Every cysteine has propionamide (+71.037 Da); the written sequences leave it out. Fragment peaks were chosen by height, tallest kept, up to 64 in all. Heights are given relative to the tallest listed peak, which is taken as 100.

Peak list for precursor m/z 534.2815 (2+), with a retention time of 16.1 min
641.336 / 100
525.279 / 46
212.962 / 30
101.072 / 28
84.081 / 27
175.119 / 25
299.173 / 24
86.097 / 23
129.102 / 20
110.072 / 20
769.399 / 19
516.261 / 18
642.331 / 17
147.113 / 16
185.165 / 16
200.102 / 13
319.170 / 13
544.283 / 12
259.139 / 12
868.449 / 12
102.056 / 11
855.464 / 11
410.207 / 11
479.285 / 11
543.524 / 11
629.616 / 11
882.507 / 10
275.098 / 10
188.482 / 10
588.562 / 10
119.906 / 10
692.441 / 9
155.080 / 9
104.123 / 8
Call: QAVQPGPAGSR
Confidence: very strong
Elemental formula: C44H74N16O15; Theoretical neutral mass: 1066.5520 Da; Precursor mass error: -3.3 ppm; Matched intensity: 49%; Cleavages seen: 6 of 10; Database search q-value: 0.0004; Protein: non-specific serine/threonine protein kinase (WNK1, E1BN63); Location: 170-180; Organism: Bos taurus; Stretches of unproven order: Q1-A2, G6-A8, G9-S10
Labelled peaks:
m/z 641.336: y7
m/z 525.279: parent-H2O 2+
m/z 101.072: a1
m/z 175.119: y1
m/z 299.173: b3
m/z 769.399: y8
m/z 200.102: b2
m/z 319.170: y3
m/z 544.283: y6
m/z 868.449: y9
m/z 410.207: b4-NH3
m/z 155.080: int PG

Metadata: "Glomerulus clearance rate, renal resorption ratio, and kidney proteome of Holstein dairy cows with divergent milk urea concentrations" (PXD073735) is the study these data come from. The origin of the sample is Bos taurus. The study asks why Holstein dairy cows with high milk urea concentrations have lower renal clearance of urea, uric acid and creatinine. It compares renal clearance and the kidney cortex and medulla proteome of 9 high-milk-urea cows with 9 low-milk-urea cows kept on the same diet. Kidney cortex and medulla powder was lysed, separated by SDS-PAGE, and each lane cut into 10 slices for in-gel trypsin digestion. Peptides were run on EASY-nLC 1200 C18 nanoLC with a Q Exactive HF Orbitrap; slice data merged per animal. Sample details: strain: German Holstein; material: kidney cortex and medulla; medium: total mixed ration, 15% crude protein. The peptides result from digestion with trypsin. Acquisition was done on Q Exactive HF.